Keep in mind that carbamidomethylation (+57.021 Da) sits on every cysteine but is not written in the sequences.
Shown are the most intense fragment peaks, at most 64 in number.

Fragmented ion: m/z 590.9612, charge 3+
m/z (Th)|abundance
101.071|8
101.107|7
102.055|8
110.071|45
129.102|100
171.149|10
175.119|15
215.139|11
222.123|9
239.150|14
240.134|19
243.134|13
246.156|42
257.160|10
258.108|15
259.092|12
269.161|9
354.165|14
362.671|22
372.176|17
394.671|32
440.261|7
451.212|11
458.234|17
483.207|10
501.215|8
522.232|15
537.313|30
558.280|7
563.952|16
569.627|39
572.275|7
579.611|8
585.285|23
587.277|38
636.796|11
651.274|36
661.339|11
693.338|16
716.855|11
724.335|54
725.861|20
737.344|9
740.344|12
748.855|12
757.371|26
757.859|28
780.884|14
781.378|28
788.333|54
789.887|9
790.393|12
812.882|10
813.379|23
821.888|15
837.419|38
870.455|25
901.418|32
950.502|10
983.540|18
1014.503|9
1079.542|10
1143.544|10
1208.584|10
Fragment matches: 175.119 (y1 +R) | 246.156 (y2 +A) | 522.232 (y4 +M(+15.99)E) | 651.274 (y5 +E) | 788.333 (y6 +H) | 394.671 (y6^2+) | 901.418 (y7 +L) | 451.212 (y7^2+) | 1014.503 (y8 +I) | 1143.544 (y9 +E) | 572.275 (y9^2+) | 636.796 (y10^2+ +E) | 693.338 (y11^2+ +L) | 757.859 (y12^2+ +E) | 821.888 (y13^2+ +Q) | 257.160 (b2 +KQ) | 757.371 (b6) | 870.455 (b7 +I) | 983.540 (b8 +L) | 458.234 (y4-CH4SO) | 587.277 (y5-CH4SO) | 724.335 (y6-CH4SO) | 362.671 (y6-CH4SO^2+) | 837.419 (y7-CH4SO) | 950.502 (y8-CH4SO) | 1079.542 (y9-CH4SO) | 1208.584 (y10-CH4SO) | 661.339 (y11-CH4SO^2+) | 725.861 (y12-CH4SO^2+) | 748.855 (y12-H2O^2+) | 789.887 (y13-CH4SO^2+) | 812.882 (y13-H2O^2+) | 813.379 (y13-NH3^2+) | 239.150 (b2-H2O) | 240.134 (b2-NH3) | 740.344 (b6-NH3) | 101.107 (a1) | 569.627 (precursor-CH4SO^3+) | 585.285 (precursor-NH3^3+) | 215.139 (internal EL-CO) | 243.134 (internal EL) | 258.108 (internal QE) | 259.092 (internal EE) | 354.165 (internal ELE-H2O) | 372.176 (internal ELE) | 501.215 (internal ELEE) | 101.071 (imm. Q) | 102.055 (imm. E) | 110.071 (imm. H) | 790.393 (y13-CH4SO^2+ isotope)
Call: KQELEEILHEM(+15.99)EAR (prob. 99%)
Elemental formula: C74H123N21O27S | Backbone bonds with an ion: 12 of 13 | Protein's organism: Homo sapiens

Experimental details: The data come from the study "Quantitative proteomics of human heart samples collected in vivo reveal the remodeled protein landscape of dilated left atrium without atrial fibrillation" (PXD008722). Sample from Homo sapiens. The peptides come from proteins digested with trypsin. Which instrument and fragmentation? Q Exactive and HCD.